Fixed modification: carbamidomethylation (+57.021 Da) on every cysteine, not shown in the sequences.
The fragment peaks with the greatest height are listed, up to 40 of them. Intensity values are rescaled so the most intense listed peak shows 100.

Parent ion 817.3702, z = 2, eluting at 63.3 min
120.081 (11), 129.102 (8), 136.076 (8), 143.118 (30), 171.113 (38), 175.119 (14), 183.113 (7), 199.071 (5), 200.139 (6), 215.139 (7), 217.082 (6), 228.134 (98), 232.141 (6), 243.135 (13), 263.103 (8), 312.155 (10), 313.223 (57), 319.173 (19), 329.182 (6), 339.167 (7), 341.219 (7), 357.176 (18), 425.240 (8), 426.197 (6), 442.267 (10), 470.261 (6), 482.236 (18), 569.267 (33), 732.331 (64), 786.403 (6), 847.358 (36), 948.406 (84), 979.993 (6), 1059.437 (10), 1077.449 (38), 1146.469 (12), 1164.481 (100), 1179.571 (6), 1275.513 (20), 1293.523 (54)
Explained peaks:
- 175.119: y1+ +R
- 232.141: y2+ +G
- 319.173: y3+ +S
- 482.236: y4+ +Y
- 569.267: y5+ +S
- 732.331: y6+ +Y
- 847.358: y7+ +D
- 948.406: y8+ +T
- 1077.449: y9+ +E
- 1164.481: y10+ +S
- 1293.523: y11+ +E
- 171.113: b2+ +LG
- 228.134: b3+ +G
- 341.219: b4+ +L
- 470.261: b5+ +E
- 1059.437: y9-H2O+
- 1146.469: y10-H2O+
- 1275.513: y11-H2O+
- 143.118: a2+
- 200.139: a3+
- 313.223: a4+
- 442.267: a5+
- 199.071: internal ES-H2O
- 215.139: internal LE-CO
- 217.082: internal ES
- 243.135: internal LE
- 357.176: internal GGLE
- 136.076: imm. Y
Leading candidate: LGGLESETDYSYSGR (confident, 99%)
PTMs: none | Formula: C69H104N18O28 | Calculated monoisotopic mass: 1632.7267 Da | Backbone bonds with an ion: 13 of 14 | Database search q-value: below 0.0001 | Protein: Cathepsin F (ctsf, A0A8C4E1G5) | Residues: 335-349 | Protein's organism: Dicentrarchus labrax | Neutral mass: 1632.726 Da | Residues whose order the peaks leave open: L1-G2

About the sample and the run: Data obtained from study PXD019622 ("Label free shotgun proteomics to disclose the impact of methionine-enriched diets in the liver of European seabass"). Species: Dicentrarchus labrax. Conditions of this sample: material: liver; time: 85 days of feeding. Proteolysis: trypsin. Source instrument: Q Exactive.